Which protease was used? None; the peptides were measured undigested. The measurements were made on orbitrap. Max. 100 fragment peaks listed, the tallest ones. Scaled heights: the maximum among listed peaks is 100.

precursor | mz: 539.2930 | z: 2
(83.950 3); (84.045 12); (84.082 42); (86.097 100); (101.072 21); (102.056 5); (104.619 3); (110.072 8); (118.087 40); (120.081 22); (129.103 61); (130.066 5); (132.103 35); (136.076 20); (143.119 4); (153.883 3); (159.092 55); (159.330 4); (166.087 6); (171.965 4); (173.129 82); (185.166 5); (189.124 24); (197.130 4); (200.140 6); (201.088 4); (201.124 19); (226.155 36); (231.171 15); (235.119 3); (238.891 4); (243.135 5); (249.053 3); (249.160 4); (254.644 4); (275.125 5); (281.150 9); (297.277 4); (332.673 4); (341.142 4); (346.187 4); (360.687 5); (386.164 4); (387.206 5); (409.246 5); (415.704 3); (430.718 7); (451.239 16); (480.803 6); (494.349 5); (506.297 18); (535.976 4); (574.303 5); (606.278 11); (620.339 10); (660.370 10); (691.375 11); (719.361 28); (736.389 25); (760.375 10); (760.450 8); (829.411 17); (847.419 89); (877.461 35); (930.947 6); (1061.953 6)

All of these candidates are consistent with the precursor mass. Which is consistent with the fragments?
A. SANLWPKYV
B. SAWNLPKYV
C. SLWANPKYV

Candidate C.

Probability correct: 99%
Peaks accounted for: {"84.08": "K-NH3 immonium", "86.10": "L/I immonium", "118.09": "y1", "136.08": "Y immonium", "159.09": "W immonium", "173.13": "a2", "201.12": "b2", "226.16": "int. PK", "281.15": "y2", "346.19": "y6^2+", "387.21": "b3", "409.25": "y3", "430.72": "y7-NH3^2+", "506.30": "y4", "620.34": "y5", "691.38": "y6", "877.46": "y7"}